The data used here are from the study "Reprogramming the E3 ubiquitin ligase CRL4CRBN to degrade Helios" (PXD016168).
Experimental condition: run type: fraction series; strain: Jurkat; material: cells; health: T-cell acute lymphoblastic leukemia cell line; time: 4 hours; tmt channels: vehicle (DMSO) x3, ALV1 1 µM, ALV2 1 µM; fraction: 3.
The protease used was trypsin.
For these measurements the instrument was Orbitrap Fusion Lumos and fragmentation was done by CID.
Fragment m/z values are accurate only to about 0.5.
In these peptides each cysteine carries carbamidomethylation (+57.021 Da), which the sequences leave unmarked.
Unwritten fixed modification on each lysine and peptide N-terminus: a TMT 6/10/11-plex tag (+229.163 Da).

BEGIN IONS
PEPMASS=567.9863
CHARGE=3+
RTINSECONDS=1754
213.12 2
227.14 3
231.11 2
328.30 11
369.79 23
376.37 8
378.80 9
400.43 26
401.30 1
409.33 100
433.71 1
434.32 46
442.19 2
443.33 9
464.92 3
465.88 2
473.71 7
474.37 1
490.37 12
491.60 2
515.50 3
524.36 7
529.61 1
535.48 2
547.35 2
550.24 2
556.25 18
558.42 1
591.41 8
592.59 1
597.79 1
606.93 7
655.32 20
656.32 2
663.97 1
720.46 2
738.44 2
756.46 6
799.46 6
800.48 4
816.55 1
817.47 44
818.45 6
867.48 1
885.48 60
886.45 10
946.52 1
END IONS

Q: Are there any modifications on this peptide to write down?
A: No reportable modification.

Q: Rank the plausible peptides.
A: SPAAVTEPETNK (high)

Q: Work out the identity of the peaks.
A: 328.30 (b5++) | 369.79 (b6-H2O++) | 376.37 (y1) | 378.80 (b6++) | 409.33 (y5++) | 434.32 (b7-H2O++) | 443.33 (b7++) | 464.92 (y6-H2O++) | 473.71 (y6++) | 490.37 (y2) | 524.36 (y7++) | 556.25 (b4 or b9++) | 591.41 (y3) | 592.59 (y3 isotope) | 606.93 (b10++) | 655.32 (b5) | 656.32 (b5 isotope) | 720.46 (y4) | 738.44 (b6-H2O) | 756.46 (b6) | 799.46 (y5-H2O) | 817.47 (y5) | 818.45 (y5 isotope) | 885.48 (b7) | 886.45 (b7 isotope) | 946.52 (y6)

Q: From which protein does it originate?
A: Katanin p60 ATPase-containing subunit A1 (KATNA1, O75449), residues 170 to 181.

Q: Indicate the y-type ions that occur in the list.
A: y1, y2, y3, y4, y5, y6 and y7.

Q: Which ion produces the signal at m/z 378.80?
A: m/z 378.80 corresponds to b6++, i.e. the first 6 residues (SPAAVT), charge 2+.

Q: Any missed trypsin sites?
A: It has none.